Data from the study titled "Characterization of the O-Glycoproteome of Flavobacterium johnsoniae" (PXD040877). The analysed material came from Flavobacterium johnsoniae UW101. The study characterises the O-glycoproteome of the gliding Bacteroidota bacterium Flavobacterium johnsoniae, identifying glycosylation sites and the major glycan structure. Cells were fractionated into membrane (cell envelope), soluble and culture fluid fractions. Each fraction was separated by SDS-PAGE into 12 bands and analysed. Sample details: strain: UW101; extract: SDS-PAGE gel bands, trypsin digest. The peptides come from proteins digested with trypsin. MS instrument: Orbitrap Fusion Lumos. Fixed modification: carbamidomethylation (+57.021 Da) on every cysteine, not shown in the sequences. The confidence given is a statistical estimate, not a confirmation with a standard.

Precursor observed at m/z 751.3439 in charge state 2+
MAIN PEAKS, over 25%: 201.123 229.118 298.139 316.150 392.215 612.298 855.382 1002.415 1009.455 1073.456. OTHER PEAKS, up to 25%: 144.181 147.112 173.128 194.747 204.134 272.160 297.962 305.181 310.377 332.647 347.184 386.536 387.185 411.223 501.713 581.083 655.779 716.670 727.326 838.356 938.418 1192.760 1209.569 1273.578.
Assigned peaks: y1 at 147.112 | a2 at 201.123 | y2 at 204.134 | b2 at 229.118 | int. SLA at 272.160 | b3-H2O at 298.139 | y3 at 305.181 | b3 at 316.150 | y4 at 392.215 | b4-H2O at 411.223 | y9²⁺ at 501.713 | y6 at 612.298 | y7 at 727.326 | y8-NH3 at 838.356 | y8 at 855.382 | y9-CH4SO at 938.418 | y9 at 1002.415 | y10-CH4SO at 1009.455 | y10 at 1073.456 | y12-CH4SO at 1209.569 | y12 at 1273.578
Candidate peptides:
1. DISLAM(+15.99)QDGYSTGK (0.99)
PTMs: oxidation on M6; Monoisotopic mass: 1500.6766 Da; Precursor error: -2.2 ppm; Intensity explained: 83%; Cleavages seen: 11 of 13; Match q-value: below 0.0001; Species: Flavobacterium johnsoniae; Observed mass: 1500.673 Da; Order not shown by the fragments: D1-I2, G9-Y10